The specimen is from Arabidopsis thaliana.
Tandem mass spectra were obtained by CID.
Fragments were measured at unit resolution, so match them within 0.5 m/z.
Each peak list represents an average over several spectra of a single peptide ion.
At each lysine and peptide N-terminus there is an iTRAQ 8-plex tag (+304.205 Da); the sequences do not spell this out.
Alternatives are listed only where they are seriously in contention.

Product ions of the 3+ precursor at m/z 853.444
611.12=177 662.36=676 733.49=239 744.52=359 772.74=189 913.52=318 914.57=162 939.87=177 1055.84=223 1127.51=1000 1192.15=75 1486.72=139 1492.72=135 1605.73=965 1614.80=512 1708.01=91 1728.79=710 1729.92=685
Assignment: TPN(deam)GYMLQQFENPANPK
Match probability: 60%
Other possibilities: TPNGYMLQQ(deam)FENPANPK, 15%; TPNGYMLQ(deam)QFENPANPK, 10%
Explained peaks (best match): y8++ = 611.12, y3 = 662.36, y4 = 733.49, b13++ = 913.52, b14-H2O++ = 939.87, b11 = 1614.80, b12 = 1728.79, b12 13C = 1729.92